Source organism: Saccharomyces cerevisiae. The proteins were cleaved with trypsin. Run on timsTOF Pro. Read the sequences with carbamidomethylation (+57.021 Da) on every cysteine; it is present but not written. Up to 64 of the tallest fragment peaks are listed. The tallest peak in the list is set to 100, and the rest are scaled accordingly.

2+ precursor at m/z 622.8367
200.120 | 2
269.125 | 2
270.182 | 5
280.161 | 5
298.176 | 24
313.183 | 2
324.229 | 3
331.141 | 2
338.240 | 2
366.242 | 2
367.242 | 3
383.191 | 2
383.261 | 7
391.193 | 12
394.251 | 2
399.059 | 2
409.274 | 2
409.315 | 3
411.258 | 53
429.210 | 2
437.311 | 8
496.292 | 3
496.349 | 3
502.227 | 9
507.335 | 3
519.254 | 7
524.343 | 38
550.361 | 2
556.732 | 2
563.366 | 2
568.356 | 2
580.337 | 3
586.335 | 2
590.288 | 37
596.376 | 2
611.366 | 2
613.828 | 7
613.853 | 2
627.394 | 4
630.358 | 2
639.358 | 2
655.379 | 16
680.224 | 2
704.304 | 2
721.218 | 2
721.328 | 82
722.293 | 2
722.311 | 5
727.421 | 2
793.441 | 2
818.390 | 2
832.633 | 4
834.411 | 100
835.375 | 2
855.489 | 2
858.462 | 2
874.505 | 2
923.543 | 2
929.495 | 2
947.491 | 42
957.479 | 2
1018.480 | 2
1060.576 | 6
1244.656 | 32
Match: SPILLMAQSER
Confidence: near certain, 99%
Formula: C53H93N15O17S
Error: -0.5 ppm
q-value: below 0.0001
Order not shown by the fragments: S1-P2, S9-R11
Identified fragments: [(270.182, "a3"), (280.161, "b3-H2O"), (298.176, "b3"), (324.229, "internal PIL"), (331.141, "internal MAQ"), (383.261, "a4"), (391.193, "y3"), (411.258, "b4"), (437.311, "internal PILL"), (496.349, "a5"), (502.227, "y4-NH3"), (519.254, "y4"), (524.343, "b5"), (590.288, "y5"), (613.828, "precursor-H2O^2"), (655.379, "b6"), (704.304, "y6-NH3"), (721.328, "y6"), (834.411, "y7"), (929.495, "y8-H2O"), (947.491, "y8"), (1060.576, "y9"), (1244.656, "precursor")]